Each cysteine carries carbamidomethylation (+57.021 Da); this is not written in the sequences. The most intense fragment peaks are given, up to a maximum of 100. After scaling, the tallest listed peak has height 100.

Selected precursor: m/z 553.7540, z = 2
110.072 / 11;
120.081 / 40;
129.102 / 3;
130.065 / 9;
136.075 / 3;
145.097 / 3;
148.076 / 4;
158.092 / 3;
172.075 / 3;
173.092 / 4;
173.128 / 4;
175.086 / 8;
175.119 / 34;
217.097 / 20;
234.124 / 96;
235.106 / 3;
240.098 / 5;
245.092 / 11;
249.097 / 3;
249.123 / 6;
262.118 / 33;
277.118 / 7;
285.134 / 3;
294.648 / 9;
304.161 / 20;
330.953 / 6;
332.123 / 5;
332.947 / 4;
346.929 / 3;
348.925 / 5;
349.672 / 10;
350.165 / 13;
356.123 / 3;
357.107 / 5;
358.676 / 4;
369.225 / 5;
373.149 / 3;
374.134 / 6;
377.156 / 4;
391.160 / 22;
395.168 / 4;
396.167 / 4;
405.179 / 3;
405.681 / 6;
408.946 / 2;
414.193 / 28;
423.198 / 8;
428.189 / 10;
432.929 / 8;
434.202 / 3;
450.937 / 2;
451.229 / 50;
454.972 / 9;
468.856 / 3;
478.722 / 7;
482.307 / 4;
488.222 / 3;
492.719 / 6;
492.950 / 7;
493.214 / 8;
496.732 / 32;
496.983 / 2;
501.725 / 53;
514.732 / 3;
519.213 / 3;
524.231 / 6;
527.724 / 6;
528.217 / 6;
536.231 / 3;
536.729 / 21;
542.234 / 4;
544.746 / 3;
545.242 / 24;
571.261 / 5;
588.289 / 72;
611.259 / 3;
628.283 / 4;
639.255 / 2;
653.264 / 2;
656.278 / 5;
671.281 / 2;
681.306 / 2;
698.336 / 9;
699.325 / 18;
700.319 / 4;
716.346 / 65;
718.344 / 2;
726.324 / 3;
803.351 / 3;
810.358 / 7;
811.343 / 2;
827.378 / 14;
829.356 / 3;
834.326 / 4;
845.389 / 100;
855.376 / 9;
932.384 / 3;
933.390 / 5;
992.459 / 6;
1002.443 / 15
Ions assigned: {"110.072": "Imm-H", "120.081": "Imm-F", "158.092": "y1-NH3", "175.119": "y1", "234.124": "a2", "245.092": "b2-NH3", "249.123": "int FE-CO", "262.118": "b2", "277.118": "int FE", "285.134": "int HF", "294.648": "y4++", "304.161": "y2", "349.672": "y5-H2O++", "350.165": "y5-NH3++", "358.676": "y5++", "373.149": "b3-H2O", "374.134": "b3-NH3", "377.156": "int EQH-H2O", "391.160": "b3", "395.168": "int EQH", "405.179": "int FEQ", "414.193": "y6-H2O++", "423.198": "y6++", "434.202": "y3-NH3", "451.229": "y3", "488.222": "y7-NH3++", "496.732": "y7++", "542.234": "int FEQH", "544.746": "precursor-H2O++", "545.242": "precursor-NH3++", "571.261": "y4-NH3", "588.289": "y4", "628.283": "a5", "639.255": "b5-NH3", "656.278": "b5", "698.336": "y5-H2O", "699.325": "y5-NH3", "716.346": "y5", "803.351": "b6", "827.378": "y6-H2O", "845.389": "y6", "932.384": "b7", "992.459": "y7"}
Proposed peptide: NFEQHFER
Chance of being right: 99%
Modified residues: none | Chemical formula: C49H67N15O15 | Mass error: -0.6 ppm | Bond coverage: 7 of 7 | From protein: AT-rich interactive domain-containing protein 4A (ARID4A, P29374) | Position in protein: 899-906 | Observed mass: 1105.493 Da | Order taken from the database: none

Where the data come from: Taxon: Homo sapiens. Precursors were fragmented using HCD.